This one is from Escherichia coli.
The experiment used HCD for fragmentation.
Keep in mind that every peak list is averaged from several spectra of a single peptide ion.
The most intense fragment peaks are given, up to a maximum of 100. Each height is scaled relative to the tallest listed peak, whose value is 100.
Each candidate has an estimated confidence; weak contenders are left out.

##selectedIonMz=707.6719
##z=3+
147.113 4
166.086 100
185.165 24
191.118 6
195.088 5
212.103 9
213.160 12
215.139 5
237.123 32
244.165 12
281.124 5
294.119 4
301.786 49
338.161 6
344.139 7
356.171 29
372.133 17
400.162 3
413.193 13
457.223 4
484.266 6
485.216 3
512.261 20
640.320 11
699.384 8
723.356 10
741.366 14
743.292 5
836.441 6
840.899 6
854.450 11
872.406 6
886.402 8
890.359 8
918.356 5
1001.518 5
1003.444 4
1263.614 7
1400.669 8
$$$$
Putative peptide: FAHGVQTLFFDHPNC[+57.0215]IAF (99%)
Mods: carbamidomethylation on C15; Calculated monoisotopic mass: 2119.9938 Da; Cleavages seen: 12 of 17; Source protein: Cytoplasmic alpha-amylase (amyA, P26612); Taxon: Escherichia coli; Order not fixed by the main ion series: F1-H3, F10-D11, P13-C15
Marked peaks: 166.086 [y1] | 237.123 [y2] | 356.171 [b3] | 512.261 [b5] | 372.133 [int(PNC[+57.0215])] | 741.366 [b7] | 413.193 [b4] | 854.450 [b8] | 640.320 [b6] | 723.356 [b7-H2O] | 212.103 [int(PN)] | 1400.669 [b12] | 886.402 [b15++] | 1263.614 [b11] | 191.118 [a2] | 484.266 [a5] | 338.161 [b3-H2O] | 836.441 [b8-H2O] | 195.088 [int(HG)] | 1001.518 [b9] | 215.139 [int(TL)] | 485.216 [int(PNC[+57.0215]I)] | 400.162 [int(FDH)]